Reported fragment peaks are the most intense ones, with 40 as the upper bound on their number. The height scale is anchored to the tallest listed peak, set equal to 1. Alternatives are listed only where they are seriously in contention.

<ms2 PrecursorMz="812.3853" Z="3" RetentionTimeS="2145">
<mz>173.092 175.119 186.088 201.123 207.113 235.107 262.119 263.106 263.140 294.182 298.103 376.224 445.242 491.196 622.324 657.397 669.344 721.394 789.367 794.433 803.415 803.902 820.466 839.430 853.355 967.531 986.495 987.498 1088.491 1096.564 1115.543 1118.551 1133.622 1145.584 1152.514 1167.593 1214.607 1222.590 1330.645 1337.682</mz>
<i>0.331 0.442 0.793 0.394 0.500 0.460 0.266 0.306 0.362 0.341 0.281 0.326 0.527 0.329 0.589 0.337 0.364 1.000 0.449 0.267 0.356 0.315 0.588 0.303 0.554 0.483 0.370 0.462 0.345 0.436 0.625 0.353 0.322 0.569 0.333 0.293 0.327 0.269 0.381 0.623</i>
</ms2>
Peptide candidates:
* EADTDSDGKVSYAEFVVM(+15.99)VTQK (prob. 90%)
Calculated monoisotopic mass: 2434.1210 Da
Precursor error: +5.4 ppm
Precursor neutral mass: 2434.134 Da
Residues whose order the peaks leave open: E1-S11, M18-V19, T20-K22
Fragment ions: y3 (376.224), y5 (622.324), y6 (721.394), y7 (820.466), y8 (967.531), y9 (1096.564), y10 (1167.593), y11 (1330.645), y6-CH4SO (657.397), b3-H2O (298.103), a2 (173.092)

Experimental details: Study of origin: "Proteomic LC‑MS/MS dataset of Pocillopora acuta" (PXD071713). The material is from Pocillopora acuta. Pools of 10 larvae extracted with TFA and neutralised with Tris, reduced (TCEP), alkylated (chloroacetamide), trypsin-digested and C18-desalted. NanoLC on CSH C18 with a 45 min gradient, Q Exactive HF, positive ESI, Top20 DDA. Sample details: material: whole larvae (pool of 10); time: stage 4 settler. Enzyme: trypsin. Peptides were fragmented with HCD and the spectra were recorded on Q Exactive HF.